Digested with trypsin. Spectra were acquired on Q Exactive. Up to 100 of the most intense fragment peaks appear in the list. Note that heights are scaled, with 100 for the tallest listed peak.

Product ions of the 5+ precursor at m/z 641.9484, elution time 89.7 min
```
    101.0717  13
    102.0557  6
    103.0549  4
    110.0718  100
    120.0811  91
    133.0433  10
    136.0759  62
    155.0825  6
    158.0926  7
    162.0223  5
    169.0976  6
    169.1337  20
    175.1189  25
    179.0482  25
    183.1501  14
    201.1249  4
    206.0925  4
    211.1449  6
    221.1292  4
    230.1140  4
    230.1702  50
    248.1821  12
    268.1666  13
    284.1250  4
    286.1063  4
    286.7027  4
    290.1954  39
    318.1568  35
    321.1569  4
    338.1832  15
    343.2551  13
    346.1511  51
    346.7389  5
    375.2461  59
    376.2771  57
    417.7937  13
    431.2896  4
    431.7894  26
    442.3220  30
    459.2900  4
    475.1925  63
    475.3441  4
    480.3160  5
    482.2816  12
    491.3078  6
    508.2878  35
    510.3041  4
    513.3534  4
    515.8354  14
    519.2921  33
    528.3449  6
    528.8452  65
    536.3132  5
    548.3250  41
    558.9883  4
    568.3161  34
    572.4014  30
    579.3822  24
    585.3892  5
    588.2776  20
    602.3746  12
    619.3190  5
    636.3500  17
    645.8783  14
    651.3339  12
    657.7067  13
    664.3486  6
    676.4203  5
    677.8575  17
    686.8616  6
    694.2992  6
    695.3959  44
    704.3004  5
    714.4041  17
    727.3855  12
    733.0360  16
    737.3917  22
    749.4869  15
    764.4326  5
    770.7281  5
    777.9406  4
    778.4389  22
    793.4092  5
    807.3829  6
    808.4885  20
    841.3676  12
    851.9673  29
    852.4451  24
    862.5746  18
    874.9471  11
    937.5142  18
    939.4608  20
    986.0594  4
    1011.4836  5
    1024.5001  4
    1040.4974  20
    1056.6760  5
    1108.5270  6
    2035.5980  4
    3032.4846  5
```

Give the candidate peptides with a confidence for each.
(tmt)-LVHLGLPAMEHQFPLGPVTSDTQGLYR
How sure: 0.99

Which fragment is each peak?
175.1189 y1, 338.1832 y2, 508.2878 y4, 636.3500 y5, 737.3917 y6, 939.4608 y8, 1040.4974 y9, 343.2551 b1, 442.3220 b2, 579.3822 b3, 290.1954 b3++, 346.7389 b4++, 749.4869 b5, 375.2461 b5++, 862.5746 b6, 431.7894 b6++, 480.3160 b7++, 515.8354 b8++, 645.8783 b10++, 714.4041 b11++, 778.4389 b12++, 519.2921 b12+++, 851.9673 b13++, 568.3161 b13+++, 158.0926 y1-NH3, 321.1569 y2-NH3, 619.3190 y5-NH3, 155.0825 int GP, 169.0976 int PA, 183.1501 int LP-CO, 201.1249 int VT, 211.1449 int LP, 230.1140 int TQ, 268.1666 int GLP, 694.2992 int PAMEHQ, 101.0717 imm Q, 102.0557 imm E, 110.0718 imm H, 120.0811 imm F, 136.0759 imm Y, 230.1702 intact tag

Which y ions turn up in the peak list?
y1, y2, y4, y5, y6, y8 and y9.

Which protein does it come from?
Ig-like domain-containing protein (A1BG, A0ABI8APP3), residues 69 to 95.

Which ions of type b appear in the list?
b1, b2, b3, b4, b5, b6, b7, b8, b10, b11, b12 and b13.

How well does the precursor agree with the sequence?
We calculate m/z 641.9464, so the error is +3.1 ppm.